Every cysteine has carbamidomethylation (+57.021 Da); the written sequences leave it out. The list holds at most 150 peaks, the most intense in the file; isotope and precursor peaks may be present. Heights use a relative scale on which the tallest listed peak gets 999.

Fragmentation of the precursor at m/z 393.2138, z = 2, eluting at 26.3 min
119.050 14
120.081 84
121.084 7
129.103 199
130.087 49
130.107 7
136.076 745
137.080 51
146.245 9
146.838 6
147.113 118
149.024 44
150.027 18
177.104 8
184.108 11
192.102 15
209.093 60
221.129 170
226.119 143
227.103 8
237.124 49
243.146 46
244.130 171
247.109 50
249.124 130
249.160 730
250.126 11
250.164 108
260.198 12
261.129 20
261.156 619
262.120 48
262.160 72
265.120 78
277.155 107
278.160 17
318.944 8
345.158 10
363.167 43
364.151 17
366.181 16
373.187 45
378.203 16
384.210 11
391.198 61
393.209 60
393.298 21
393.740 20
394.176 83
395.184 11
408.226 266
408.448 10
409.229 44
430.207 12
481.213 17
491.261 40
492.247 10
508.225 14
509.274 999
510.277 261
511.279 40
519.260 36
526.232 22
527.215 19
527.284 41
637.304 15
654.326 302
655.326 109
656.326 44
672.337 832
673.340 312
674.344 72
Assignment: IYTFNK (firm)
Mods: none
Chemical formula: C38H56N8O10
Matched intensity: 90%
Backbone bonds with an ion: 5 of 5
Measured neutral mass: 784.413 Da
Ions assigned: 147.113: y1, 261.156: y2, 408.226: y3, 509.274: y4, 672.337: y5, 277.155: b2, 378.203: b3, 129.103: y1-H2O, 130.087: y1-NH3, 243.146: y2-H2O, 244.130: y2-NH3, 391.198: y3-NH3, 491.261: y4-H2O, 492.247: y4-NH3, 654.326: y5-H2O, 249.160: a2, 384.210: precursor-H2O^2+, 221.129: internal-TF-CO, 237.124: internal-YT-CO, 247.109: internal-YT-H2O, 249.124: internal-TF, 262.120: internal-FN, 265.120: internal-YT, 345.158: internal-TFN-H2O, 363.167: internal-TFN, 526.232: internal-YTFN, 120.081: imm. F, 136.076: imm. Y, 121.084: imm. F 13C, 130.107: y1-H2O 13C, 137.080: imm. Y 13C, 250.126: internal-TF 13C, 250.164: a2 13C, 262.160: y2 13C, 278.160: b2 13C, 409.229: y3 13C, 510.277: y4 13C, 511.279: y4 13C2, 655.326: y5-H2O 13C, 656.326: y5-H2O 13C2, 673.340: y5 13C, 674.344: y5 13C2

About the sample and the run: The sample is from Homo sapiens. Digestion of the proteins employed trypsin. Fragmentation | HCD.